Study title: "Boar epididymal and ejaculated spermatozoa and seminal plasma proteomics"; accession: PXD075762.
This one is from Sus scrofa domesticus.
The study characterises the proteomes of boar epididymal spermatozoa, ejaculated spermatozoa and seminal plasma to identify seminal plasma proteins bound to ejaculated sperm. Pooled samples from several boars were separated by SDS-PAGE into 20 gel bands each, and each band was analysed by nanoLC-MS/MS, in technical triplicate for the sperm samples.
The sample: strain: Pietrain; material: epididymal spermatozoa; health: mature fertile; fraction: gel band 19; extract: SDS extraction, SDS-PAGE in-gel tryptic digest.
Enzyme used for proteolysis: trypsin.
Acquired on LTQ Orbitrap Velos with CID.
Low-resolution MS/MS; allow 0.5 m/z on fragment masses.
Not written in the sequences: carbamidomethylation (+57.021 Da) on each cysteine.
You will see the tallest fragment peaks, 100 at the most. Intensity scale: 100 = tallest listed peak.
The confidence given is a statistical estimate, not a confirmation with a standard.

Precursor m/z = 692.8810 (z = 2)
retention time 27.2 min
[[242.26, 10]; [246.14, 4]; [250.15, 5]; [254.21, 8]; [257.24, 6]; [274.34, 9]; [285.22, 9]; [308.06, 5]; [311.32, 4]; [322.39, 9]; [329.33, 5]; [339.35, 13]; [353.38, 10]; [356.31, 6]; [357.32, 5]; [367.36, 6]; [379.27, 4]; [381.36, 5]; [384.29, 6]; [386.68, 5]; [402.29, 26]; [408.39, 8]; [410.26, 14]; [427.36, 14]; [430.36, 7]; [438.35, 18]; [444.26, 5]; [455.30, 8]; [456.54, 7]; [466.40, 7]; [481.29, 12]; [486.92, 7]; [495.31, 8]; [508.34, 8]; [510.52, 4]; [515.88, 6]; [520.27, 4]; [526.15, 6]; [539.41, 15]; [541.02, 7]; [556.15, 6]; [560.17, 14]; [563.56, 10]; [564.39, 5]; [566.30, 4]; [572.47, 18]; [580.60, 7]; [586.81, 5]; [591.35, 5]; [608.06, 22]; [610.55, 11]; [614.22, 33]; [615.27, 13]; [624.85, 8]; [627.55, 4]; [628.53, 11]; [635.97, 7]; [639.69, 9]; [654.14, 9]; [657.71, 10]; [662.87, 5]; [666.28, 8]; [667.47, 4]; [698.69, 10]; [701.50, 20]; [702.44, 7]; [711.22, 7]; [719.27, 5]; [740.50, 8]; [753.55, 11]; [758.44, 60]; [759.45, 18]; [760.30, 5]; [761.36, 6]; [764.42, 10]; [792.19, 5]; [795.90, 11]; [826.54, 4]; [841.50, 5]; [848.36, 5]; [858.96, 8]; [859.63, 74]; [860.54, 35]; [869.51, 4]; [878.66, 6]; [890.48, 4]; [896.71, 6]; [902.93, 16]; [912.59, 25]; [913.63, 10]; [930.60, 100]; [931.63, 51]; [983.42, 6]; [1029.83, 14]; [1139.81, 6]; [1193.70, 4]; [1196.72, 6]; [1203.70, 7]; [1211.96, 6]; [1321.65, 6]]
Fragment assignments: 274.34: y_2; 402.29: y_3; 614.22: y_5; 701.50: y_6; 758.44: y_7; 859.63: y_8; 930.60: y_9; 1029.83: y_10; 572.47: y_11(2+); 608.06: y_12(2+); 242.26: b_3; 356.31: b_4; 455.30: b_5; 627.55: b_7; 257.24: y_2-NH3; 384.29: y_3-H2O; 740.50: y_7-H2O; 841.50: y_8-H2O; 912.59: y_9-H2O; 563.56: y_11-H2O(2+); 1196.72: y_12-H2O; 339.35: b_4-NH3; 438.35: b_5-NH3; 508.34: b_6-H2O; 610.55: b_7-NH3; 753.55: b_9-H2O; 1193.70: b_13-NH3; 427.36: a_5; 615.27: y_5 isotope; 702.44: y_6 isotope; 759.45: y_7 isotope; 860.54: y_8 isotope; 913.63: y_9-H2O isotope; 931.63: y_9 isotope
Peptide call: GLANVATGSPDKVR (99%)
Theoretical neutral mass: 1383.7470 Da
Precursor error: +0.3 ppm
Backbone bonds with an ion: 10 of 13
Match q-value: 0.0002
Observed mass: 1383.747 Da
Order not shown by the fragments: G1-L2, P10-D11, V13-R14